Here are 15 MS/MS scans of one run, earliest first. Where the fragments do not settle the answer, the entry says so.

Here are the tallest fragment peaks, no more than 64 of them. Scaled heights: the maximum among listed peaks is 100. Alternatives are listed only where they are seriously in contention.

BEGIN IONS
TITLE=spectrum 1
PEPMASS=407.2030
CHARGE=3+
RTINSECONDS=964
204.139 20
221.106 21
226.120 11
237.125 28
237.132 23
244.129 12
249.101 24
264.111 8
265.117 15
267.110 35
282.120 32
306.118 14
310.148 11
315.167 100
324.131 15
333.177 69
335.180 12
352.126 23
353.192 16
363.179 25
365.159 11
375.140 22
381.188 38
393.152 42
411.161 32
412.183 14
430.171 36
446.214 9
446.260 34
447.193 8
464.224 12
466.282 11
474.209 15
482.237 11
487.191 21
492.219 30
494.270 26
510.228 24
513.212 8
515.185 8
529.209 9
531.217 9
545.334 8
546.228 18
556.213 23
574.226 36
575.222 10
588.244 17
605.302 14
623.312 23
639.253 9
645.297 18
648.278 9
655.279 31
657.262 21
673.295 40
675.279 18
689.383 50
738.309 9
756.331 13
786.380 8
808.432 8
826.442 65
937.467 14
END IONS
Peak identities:
333.177 → y3
446.260 → y4
545.334 → y5
689.383 → y7
826.442 → y8
265.117 → b2
531.217 → b4
588.244 → b5
675.279 → b6
315.167 → y3-H2O
808.432 → y8-H2O
937.467 → y9-H2O
513.212 → b4-H2O
657.262 → b6-H2O
756.331 → b7-H2O
237.125 → a2
226.120 → internal GSV-H2O
244.129 → internal GSV
264.111 → internal HGS-H2O
282.120 → internal HGS
306.118 → internal EHG-H2O
324.131 → internal EHG
381.188 → internal HGSV
411.161 → internal EHGS
430.171 → internal YEH
487.191 → internal YEHG
Interpretation: TYEHGSVIEGK
Estimated confidence: firm, 99%
Other possibilities: none in contention
Error: -0.7 ppm; Order taken from the database: T1-Y2, E9-K11

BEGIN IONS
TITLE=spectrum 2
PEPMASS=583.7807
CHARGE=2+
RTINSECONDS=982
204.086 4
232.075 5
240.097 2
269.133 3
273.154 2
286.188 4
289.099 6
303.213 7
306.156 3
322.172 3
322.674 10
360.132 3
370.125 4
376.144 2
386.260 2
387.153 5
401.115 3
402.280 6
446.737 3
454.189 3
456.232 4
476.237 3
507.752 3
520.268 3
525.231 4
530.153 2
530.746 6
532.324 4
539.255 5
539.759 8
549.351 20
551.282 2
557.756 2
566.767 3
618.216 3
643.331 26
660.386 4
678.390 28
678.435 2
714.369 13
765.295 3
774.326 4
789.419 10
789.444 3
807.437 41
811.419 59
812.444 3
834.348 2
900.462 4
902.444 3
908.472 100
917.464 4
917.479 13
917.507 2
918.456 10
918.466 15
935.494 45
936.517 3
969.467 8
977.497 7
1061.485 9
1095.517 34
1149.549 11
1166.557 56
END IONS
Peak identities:
303.213 → y2
402.280 → y3
549.351 → y4
678.390 → y5
807.437 → y6
935.494 → y7
1095.517 → y8
232.075 → b2
360.132 → b3
618.216 → b5
765.295 → b6
286.188 → y2-NH3
532.324 → y4-NH3
660.386 → y5-H2O
789.419 → y6-H2O
917.479 → y7-H2O
918.466 → y7-NH3
539.255 → y8-H2O++
539.759 → y8-NH3++
1166.557 → prec
Interpretation: AC[Carbamidomethyl]QEEFVKR
Estimated confidence: firm, 99%
Other possibilities: none in contention
Error: -7.0 ppm; Order taken from the database: K8-R9

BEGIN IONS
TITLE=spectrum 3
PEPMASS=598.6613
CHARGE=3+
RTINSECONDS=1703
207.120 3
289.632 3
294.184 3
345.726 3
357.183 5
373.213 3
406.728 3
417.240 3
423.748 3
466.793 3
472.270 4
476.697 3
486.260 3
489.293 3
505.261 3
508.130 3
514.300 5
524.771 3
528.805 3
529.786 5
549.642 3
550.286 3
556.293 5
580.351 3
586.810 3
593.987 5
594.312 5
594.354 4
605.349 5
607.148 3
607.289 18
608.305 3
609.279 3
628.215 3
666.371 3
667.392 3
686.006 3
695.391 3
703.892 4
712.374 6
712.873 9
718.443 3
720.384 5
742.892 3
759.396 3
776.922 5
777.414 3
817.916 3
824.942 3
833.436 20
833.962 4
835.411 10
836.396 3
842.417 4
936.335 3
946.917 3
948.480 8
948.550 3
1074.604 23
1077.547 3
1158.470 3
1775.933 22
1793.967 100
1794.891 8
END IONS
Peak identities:
607.289 → y6
720.384 → y7
835.411 → y8
948.480 → y9
712.374 → y13++
833.436 → y15++
605.349 → b5
718.443 → b6
423.748 → b7++
1074.604 → b9
594.354 → b10++
666.371 → b12++
586.810 → y11-NH3++
824.942 → y15-NH3++
528.805 → b9-H2O++
1793.967 → prec
712.873 → y13++ 13C
Interpretation: KNKPHIQLDIGSGQMK
Estimated confidence: firm, 99%
Other possibilities: none in contention
Error: +0.2 ppm; Order taken from the database: N2-K3, P4-H5, G11-S12, G13-K16

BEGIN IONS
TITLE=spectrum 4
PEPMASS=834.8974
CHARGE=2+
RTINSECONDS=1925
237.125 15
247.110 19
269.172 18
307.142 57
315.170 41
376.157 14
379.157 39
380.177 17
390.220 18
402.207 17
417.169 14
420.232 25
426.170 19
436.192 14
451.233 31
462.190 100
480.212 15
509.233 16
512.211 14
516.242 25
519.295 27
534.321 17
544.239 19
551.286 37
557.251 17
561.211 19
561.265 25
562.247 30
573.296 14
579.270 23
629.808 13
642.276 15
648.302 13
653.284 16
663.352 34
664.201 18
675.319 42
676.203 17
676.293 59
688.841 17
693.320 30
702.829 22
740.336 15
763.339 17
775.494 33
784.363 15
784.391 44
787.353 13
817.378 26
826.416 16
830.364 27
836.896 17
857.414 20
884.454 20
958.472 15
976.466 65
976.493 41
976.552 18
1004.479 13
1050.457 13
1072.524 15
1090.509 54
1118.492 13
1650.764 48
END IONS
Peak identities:
307.142 → y2
420.232 → y3
519.295 → y4
663.352 → y6
976.466 → y9
1090.509 → y10
702.829 → y13++
784.363 → y14++
379.157 → b3
480.212 → b4
579.270 → b5
693.320 → b6
958.472 → y9-H2O
1072.524 → y10-H2O
247.110 → b2-H2O
462.190 → b4-H2O
561.265 → b5-H2O
562.247 → b5-NH3
675.319 → b6-H2O
676.293 → b6-NH3
237.125 → a2
557.251 → internal PTDGSV
Interpretation: TYNTVNPTDGSVIC[Carbamidomethyl]K
Estimated confidence: firm, 99%
Other possibilities: none in contention
Error: -1.3 ppm; Order taken from the database: P7-D9, G10-S11, C14-K15

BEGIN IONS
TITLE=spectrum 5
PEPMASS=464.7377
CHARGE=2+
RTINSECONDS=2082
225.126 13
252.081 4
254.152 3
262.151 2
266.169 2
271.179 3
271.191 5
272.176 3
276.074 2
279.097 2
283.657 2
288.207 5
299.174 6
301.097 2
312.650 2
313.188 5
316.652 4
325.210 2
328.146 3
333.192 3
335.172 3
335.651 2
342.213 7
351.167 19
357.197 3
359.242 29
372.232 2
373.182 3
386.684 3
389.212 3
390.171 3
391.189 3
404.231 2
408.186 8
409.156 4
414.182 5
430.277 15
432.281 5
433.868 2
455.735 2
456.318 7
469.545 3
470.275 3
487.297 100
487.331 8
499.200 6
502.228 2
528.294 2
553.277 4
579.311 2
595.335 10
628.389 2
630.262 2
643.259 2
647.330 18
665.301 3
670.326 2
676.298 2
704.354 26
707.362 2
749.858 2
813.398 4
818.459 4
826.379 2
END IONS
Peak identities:
288.207 → y2
359.242 → y3
430.277 → y4
487.297 → y5
647.330 → y6
704.354 → y7
225.126 → b2
499.200 → b5
271.179 → y2-NH3
342.213 → y3-NH3
470.275 → y5-NH3
254.152 → a3
455.735 → prec-H2O++
313.188 → internal GAAL
Interpretation: [Gln->pyro-Glu]-QLGC[Carbamidomethyl]GAALR
Estimated confidence: firm, 99%
Other possibilities: none in contention
Error: +1.3 ppm; Order taken from the database: Q1-L2, L8-R9

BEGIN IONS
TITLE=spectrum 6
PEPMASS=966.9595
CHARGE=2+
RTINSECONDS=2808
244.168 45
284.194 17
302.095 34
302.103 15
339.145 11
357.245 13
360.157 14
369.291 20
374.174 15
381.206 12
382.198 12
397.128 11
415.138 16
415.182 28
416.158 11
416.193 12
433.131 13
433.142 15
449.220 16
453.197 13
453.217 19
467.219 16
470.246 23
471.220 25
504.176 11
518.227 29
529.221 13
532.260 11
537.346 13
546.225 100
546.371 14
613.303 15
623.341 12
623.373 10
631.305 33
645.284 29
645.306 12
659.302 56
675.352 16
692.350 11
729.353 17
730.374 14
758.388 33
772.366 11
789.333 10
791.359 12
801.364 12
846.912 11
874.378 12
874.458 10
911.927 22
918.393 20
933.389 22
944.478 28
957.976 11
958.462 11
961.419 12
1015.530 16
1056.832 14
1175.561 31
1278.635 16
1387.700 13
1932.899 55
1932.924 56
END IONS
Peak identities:
244.168 → y2
357.245 → y3
623.341 → y5
944.478 → y8
1015.530 → y9
1175.561 → y10
1387.700 → y12
415.182 → b4
546.225 → b5
659.302 → b6
758.388 → b7
918.393 → b8
518.227 → a5
957.976 → prec-H2O++
958.462 → prec-NH3++
1932.924 → prec
302.095 → internal EGD
360.157 → internal DMI
Interpretation: IEGDMIVC[Carbamidomethyl]AAYSHELPK
Estimated confidence: firm, 99%
Other possibilities: none in contention
Error: -4.0 ppm; Order taken from the database: I1-D4, A10-S12, H13-E14, P16-K17

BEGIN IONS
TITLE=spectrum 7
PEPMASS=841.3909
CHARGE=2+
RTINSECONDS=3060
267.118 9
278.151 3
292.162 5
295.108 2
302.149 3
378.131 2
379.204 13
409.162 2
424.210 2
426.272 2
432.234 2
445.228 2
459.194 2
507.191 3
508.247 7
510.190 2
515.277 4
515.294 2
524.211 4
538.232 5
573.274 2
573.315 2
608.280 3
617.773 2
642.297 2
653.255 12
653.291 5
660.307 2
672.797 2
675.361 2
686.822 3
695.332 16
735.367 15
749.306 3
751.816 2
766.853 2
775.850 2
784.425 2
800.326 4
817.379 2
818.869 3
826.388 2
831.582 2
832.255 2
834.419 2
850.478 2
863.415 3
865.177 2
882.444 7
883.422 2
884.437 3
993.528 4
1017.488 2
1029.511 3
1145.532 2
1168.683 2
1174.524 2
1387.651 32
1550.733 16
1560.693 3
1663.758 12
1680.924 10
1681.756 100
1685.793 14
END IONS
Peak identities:
278.151 → y2
379.204 → y3
508.247 → y4
735.367 → y6
882.444 → y7
1029.511 → y8
1387.651 → y11
1550.733 → y12
775.850 → y12++
295.108 → b2
538.232 → b4
653.255 → b5
800.326 → b6
1174.524 → b9
766.853 → y12-H2O++
267.118 → a2
1681.756 → prec
378.131 → internal DDF
524.211 → internal DFFN
Interpretation: MYKDDFFNLETMK
Estimated confidence: firm, 99%
Other possibilities: none in contention
Error: +8.6 ppm; Order taken from the database: K3-D4, N8-L9, M12-K13

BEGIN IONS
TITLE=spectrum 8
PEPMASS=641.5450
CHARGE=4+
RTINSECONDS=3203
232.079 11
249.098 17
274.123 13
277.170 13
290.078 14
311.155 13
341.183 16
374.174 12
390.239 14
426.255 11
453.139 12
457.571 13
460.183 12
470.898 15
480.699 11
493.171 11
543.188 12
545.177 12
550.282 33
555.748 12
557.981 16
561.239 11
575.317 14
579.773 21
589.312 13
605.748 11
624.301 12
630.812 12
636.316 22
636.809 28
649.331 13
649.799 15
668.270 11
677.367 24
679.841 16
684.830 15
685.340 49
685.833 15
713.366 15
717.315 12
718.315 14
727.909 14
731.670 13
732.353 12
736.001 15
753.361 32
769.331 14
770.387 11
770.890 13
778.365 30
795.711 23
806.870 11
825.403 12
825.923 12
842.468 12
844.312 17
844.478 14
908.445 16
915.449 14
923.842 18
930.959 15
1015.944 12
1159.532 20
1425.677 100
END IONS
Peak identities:
778.365 → y6
915.449 → y7
579.773 → y9++
636.316 → y10++
684.830 → y11++
1425.677 → y12
390.239 → b3
825.403 → y14-H2O++
718.315 → b6-H2O
460.183 → internal IC[Carbamidomethyl]AD
Interpretation: YLIC[Carbamidomethyl]ADC[Carbamidomethyl]EIGPIGWHC[Carbamidomethyl]LDDKK
Estimated confidence: good, 90%
Other possibilities: none in contention
Error: -7.7 ppm; Order taken from the database: Y1-I3, C4-I9, G13-W14, C16-K21

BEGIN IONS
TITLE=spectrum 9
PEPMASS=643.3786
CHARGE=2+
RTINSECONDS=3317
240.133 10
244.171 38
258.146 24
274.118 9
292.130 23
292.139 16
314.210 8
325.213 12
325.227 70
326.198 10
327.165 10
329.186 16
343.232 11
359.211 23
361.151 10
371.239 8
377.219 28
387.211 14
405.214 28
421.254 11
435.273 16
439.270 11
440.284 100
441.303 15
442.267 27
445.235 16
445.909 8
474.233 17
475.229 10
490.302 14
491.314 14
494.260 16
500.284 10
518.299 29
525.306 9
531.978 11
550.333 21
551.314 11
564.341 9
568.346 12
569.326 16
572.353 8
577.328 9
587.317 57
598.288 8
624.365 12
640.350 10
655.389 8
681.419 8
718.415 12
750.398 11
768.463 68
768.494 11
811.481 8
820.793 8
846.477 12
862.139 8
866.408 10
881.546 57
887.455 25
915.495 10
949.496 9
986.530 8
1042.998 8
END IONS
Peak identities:
343.232 → y3
440.284 → y4
568.346 → y5
768.463 → y7
881.546 → y8
292.130 → b3
405.214 → b4
518.299 → b5
718.415 → b7
846.477 → b8
325.227 → y3-H2O
274.118 → b3-H2O
500.284 → b5-H2O
587.317 → b6-H2O
377.219 → a4
490.302 → a5
240.133 → internal GSL-H2O
258.146 → internal GSL
314.210 → internal SLL
442.267 → internal LSIQ
Interpretation: FGSLLSIQPVKP
Estimated confidence: good, 95%
Other possibilities: none in contention
Error: -1.2 ppm; Order taken from the database: F1-S3, S6-I7, V10-P12

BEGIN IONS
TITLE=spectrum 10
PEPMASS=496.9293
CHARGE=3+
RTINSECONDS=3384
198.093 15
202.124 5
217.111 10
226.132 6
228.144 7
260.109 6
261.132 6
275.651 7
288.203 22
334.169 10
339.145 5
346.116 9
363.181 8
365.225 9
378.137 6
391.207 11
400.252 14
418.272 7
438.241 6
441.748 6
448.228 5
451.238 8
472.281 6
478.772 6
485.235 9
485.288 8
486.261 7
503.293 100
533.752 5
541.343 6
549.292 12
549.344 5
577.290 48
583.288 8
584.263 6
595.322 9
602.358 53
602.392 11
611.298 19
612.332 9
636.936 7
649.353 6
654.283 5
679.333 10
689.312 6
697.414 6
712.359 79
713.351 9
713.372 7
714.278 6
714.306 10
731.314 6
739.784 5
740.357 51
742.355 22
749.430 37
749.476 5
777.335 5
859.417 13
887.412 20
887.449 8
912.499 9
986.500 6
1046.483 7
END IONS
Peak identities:
288.203 → y2
503.293 → y4
602.358 → y5
749.430 → y6
912.499 → y7
391.207 → b3
577.290 → b4
740.357 → b5
887.412 → b6
986.500 → b7
485.288 → y4-H2O
486.261 → y4-NH3
448.228 → y7-NH3++
226.132 → b2-H2O
485.235 → b7-NH3++
549.292 → a4
712.359 → a5
Interpretation: SRFWYFVSQLR
Estimated confidence: firm, 99%
Other possibilities: none in contention
Error: -0.9 ppm; Order taken from the database: S1-F3, S8-Q9, L10-R11

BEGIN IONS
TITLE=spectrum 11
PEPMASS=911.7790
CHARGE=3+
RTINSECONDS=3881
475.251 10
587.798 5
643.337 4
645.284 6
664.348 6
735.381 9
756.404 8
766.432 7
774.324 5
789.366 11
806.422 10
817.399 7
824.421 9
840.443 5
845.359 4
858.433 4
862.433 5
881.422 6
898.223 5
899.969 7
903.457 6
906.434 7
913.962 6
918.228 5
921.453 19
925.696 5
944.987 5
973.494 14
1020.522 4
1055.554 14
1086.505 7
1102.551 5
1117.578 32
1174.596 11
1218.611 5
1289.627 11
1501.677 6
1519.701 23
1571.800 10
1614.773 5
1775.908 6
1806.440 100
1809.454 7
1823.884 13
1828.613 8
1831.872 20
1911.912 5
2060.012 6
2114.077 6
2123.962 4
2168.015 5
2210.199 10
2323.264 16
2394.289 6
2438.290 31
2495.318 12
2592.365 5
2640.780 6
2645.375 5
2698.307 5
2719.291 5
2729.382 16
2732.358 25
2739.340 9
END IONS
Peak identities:
475.251 → y4
789.366 → y7
973.494 → y9
643.337 → y12++
824.421 → y15++
1775.908 → y16
944.987 → y17++
645.284 → b6
774.324 → b7
845.359 → b8
1086.505 → b10
1519.701 → b14
1831.872 → b17
1501.677 → b14-H2O
1614.773 → b15-H2O
Interpretation: ANKDSEEALQFSQAIQAINEAVDNK
Estimated confidence: good, 90%
Other possibilities: none in contention
Error: -3.7 ppm; Order taken from the database: A1-E6, F11-Q13, I15-Q16, N19-A21, V22-K25

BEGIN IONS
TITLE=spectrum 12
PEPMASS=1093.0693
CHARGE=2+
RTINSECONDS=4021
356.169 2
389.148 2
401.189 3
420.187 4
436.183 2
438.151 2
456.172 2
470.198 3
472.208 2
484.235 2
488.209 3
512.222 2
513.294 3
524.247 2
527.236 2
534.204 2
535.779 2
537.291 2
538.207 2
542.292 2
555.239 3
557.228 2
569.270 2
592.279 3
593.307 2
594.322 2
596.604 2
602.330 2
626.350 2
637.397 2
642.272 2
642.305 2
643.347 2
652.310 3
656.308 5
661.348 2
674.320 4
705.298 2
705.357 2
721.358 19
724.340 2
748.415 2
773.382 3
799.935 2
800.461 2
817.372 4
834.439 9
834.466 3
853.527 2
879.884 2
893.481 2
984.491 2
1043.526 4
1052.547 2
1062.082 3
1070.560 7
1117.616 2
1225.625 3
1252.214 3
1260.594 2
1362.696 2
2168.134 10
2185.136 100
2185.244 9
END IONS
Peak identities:
593.307 → y5
721.358 → y7
834.439 → y8
1070.560 → y10
535.779 → y10++
799.935 → y15++
1043.526 → y19++
401.189 → b3
488.209 → b4
674.320 → b6
420.187 → y3-NH3
1052.547 → y10-H2O
470.198 → b4-H2O
569.270 → b5-H2O
656.308 → b6-H2O
984.491 → b9-H2O
2185.136 → prec
Interpretation: VWDSVSLNTLHVIGAGVFDR
Estimated confidence: good, 90%
Other possibilities: none in contention
Error: -4.0 ppm; Order taken from the database: W2-D3, L7-L10, H11-V12, G14-A15, G16-R20

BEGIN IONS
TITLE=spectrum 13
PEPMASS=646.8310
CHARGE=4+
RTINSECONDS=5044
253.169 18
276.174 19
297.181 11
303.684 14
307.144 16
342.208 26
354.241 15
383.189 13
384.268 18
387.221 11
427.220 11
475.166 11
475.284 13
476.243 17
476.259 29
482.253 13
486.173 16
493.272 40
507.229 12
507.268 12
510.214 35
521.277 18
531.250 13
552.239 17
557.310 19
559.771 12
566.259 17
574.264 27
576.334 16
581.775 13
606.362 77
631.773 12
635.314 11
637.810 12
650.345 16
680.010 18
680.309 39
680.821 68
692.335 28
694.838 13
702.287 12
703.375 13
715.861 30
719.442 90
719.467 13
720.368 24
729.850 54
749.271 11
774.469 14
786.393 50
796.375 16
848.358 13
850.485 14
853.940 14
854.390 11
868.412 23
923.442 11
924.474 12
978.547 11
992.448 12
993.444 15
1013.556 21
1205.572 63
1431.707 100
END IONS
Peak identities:
493.272 → y4
606.362 → y5
303.684 → y5++
719.442 → y6
850.485 → y7
1013.556 → y8
507.268 → y8++
342.208 → b3
531.250 → b8++
559.771 → b9++
1205.572 → b10
680.309 → b12++
729.850 → b13++
786.393 → b14++
476.243 → y4-NH3
521.277 → internal IYML
Interpretation: DLLVHWC[Carbamidomethyl]HGSPGVIYMLIQAFK
Estimated confidence: firm, 99%
Other possibilities: none in contention
Error: -7.0 ppm; Order taken from the database: D1-L3, V4-H8, P11-G12, Q19-K22

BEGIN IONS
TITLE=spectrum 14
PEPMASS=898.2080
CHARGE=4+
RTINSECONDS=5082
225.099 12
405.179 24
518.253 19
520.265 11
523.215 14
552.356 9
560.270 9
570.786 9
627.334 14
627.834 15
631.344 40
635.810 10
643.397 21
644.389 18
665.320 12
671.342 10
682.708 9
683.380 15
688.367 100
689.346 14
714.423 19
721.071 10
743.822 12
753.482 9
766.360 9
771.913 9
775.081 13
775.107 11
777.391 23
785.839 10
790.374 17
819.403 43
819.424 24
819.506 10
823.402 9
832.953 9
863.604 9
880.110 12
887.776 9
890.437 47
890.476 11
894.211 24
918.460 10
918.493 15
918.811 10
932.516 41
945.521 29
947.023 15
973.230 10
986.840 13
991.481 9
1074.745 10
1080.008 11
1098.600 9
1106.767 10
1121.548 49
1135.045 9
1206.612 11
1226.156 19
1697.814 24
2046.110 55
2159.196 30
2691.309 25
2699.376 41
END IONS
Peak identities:
405.179 → y3
518.253 → y4
631.344 → y5
688.367 → y6
819.403 → y7
890.437 → y8
991.481 → y9
1697.814 → y15
225.099 → b2
777.391 → b6
832.953 → b14++
775.081 → b20+++
671.342 → y6-NH3
1121.548 → y10-NH3
560.270 → internal PGIYE
Interpretation: HSLYYIYTALSRPVDLPGIYEFTAMGLLDDR
Estimated confidence: fair, 70%
Other possibilities: HSLYYIYTALSRPVNLPGIYEFTAMGLLDDR selected as M+1, speculative, 15%

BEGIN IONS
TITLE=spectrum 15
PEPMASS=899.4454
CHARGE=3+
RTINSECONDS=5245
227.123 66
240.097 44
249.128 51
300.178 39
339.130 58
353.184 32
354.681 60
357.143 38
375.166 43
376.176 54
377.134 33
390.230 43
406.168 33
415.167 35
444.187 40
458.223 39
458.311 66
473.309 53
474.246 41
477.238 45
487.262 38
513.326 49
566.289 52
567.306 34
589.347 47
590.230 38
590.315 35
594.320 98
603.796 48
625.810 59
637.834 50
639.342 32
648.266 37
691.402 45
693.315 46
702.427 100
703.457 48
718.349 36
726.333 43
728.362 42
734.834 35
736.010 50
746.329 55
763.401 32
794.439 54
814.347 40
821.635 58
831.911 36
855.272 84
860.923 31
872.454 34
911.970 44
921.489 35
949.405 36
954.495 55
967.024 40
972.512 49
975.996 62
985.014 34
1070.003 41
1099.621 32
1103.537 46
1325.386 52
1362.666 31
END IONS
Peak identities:
458.311 → y4
589.347 → y5
702.427 → y6
594.320 → y10++
637.834 → y11++
975.996 → y17++
249.128 → b2
746.329 → b7
972.512 → b9
954.495 → b9-H2O
477.238 → internal LYAE
Interpretation: TFDPEGVILYAESSPDSWIMLGLR
Estimated confidence: good, 90%
Other possibilities: none in contention
Error: -2.2 ppm; Order taken from the database: T1-F2, D3-V7, Y10-S13, P15-W18, L21-R24

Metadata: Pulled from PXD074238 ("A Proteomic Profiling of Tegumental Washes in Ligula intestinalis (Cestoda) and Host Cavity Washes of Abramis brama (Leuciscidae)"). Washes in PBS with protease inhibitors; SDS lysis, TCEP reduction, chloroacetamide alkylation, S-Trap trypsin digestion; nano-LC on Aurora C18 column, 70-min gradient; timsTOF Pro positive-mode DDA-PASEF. Sample conditions: extract: PBS wash with protease inhibitors. Digest: trypsin. The experiment used timsTOF Pro as its mass spectrometer.